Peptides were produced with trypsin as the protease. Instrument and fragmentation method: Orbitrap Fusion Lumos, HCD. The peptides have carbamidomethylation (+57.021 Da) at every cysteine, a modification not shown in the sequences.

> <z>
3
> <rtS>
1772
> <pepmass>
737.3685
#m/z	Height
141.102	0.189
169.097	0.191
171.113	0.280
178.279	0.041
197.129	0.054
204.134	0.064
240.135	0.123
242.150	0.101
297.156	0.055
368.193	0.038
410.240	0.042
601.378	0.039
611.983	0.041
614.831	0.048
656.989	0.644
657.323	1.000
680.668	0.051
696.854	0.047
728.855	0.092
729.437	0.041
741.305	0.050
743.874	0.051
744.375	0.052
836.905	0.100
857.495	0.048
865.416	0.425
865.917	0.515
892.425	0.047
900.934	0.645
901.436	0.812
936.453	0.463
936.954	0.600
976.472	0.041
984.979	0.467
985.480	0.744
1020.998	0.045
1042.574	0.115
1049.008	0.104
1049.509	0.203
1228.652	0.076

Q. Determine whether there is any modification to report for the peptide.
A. None to report.

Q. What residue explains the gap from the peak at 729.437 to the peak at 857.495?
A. The match is glutamine (Q): gap 128.058, residue mass 128.059.

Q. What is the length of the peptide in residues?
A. Number of residues: 21.

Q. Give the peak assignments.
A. 204.13 y2 +GK | 601.38 y5 +RQL | 729.44 y6 +Q | 857.50 y7 +Q | 1042.57 y9 +GQ | 1228.65 y10 +W | 614.83 y10^2 | 743.87 y12^2 +EE | 836.91 y14^2 +GE | 865.42 y15^2 +G | 900.93 y16^2 +A | 936.45 y17^2 +A | 984.98 y18^2 +P | 656.99 y18^3 | 680.67 y19^3 +A | 1049.01 y20^2 +G | 171.11 b2 +LG | 242.15 b3 +A | 410.24 b5 +PA | 892.43 y16-NH3^2 | 976.47 y18-NH3^2 | 240.14 internal APA | 297.16 internal GAPA | 657.32 y18^3 M+1 | 744.38 y12^2 M+1 | 865.92 y15^2 M+1 | 901.44 y16^2 M+1 | 936.95 y17^2 M+1 | 985.48 y18^2 M+1 | 1049.51 y20^2 M+1

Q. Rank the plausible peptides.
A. {"LGAPAAGGEEEWGQQQRQLGK": "99%"}